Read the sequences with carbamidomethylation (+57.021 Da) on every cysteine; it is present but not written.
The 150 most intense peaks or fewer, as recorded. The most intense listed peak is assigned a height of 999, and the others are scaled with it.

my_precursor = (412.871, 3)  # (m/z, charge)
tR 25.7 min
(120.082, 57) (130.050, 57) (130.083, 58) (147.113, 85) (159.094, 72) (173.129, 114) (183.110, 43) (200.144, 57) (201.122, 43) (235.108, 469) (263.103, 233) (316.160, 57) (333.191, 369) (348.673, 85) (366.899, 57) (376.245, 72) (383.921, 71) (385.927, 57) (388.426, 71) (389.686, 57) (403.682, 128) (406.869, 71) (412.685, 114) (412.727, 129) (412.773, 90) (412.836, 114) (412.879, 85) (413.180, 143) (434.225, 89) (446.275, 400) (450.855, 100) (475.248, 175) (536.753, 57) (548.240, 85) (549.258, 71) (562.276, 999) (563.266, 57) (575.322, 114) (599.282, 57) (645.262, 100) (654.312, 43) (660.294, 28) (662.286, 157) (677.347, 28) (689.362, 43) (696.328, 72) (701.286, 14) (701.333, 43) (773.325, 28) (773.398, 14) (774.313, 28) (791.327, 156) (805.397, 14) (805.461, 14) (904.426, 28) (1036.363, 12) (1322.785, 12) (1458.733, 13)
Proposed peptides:
1) FREDNELWK | very high, 99%
Mods: none | Calculated monoisotopic mass: 1235.5935 Da | Share of listed intensity explained: 31% | Protein: Methyltransferase (CEY00_Acc15488, A0A2R6QMY5) | Location: 448-456 | Neutral mass: 1235.591 Da | Residues the ladder does not order: F1-D4
Marked peaks:
y1	147.113
y2	333.191
y3	446.275
y4	575.322
y5	689.362
b4	548.240
b5	662.286
b6	791.327
b7	904.426
y2-NH3	316.160
b5-NH3	645.262
b6-H2O	773.325
b6-NH3	774.313
b8-H2O²⁺	536.753
parent-H2O³⁺	406.869
imm. F	120.082
imm. W	159.094

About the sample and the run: The sample derives from Actinidia chinensis. Enzymatic digestion was performed using trypsin. Instrument = TripleTOF 6600.